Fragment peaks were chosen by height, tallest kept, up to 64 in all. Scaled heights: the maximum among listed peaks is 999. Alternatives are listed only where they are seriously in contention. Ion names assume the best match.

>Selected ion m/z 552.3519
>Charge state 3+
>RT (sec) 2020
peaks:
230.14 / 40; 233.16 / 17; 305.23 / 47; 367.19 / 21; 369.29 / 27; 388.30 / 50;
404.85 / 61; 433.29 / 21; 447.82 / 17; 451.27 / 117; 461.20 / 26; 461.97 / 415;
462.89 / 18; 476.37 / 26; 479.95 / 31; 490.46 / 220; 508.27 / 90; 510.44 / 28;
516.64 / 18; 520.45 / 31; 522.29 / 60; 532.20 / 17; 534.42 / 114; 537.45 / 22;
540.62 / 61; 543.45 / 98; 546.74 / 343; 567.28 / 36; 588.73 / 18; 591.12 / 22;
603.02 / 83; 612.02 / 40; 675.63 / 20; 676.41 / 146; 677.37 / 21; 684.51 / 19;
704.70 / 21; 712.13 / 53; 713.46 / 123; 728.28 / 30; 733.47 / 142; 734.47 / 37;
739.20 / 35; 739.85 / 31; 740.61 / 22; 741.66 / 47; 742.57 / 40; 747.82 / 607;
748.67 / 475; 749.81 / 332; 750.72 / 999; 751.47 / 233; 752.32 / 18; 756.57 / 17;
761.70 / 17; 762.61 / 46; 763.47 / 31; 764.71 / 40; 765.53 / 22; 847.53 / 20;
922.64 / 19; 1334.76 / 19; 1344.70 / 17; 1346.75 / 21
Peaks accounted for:
ion	m/z
y1+	451.27
y2+	522.29
y4+	733.47
y4++	367.19
y5+	847.53
b1++	369.29
b2++	404.85
b3+	922.64
b3++	461.97
b4++	510.44
b5++	567.28
b6++	603.02
y1-H2O+	433.29
precursor-H2O+++	546.74
y4+ 13C	734.47
Call: [TMTpro]-K[TMTpro]ANPNAK[TMTpro]
Est. probability: 0.99
Mods: a TMTpro tag on the N-terminus, a TMTpro tag on K1 and a TMTpro tag on K7
Error: -0.5 ppm
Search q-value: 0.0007
Protein match: Ankyrin-3 (ANK3, Q12955)
Protein positions: 390-396
Organism: Homo sapiens
Measured neutral mass: 1654.034 Da
Order not fixed by the main ion series: none

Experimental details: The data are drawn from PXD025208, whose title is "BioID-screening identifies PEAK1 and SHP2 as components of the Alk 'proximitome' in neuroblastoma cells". Sample: Homo sapiens. Recorded for this sample: strain: neuroblastoma cell line expressing inducible ALK-BirA*; material: cells; extract: streptavidin pull-down of biotinylated proteins. The protein sample was treated with trypsin for digestion. Acquisition: CID on Orbitrap Fusion Lumos. Fragment masses are of low resolution, good to about 0.5 m/z.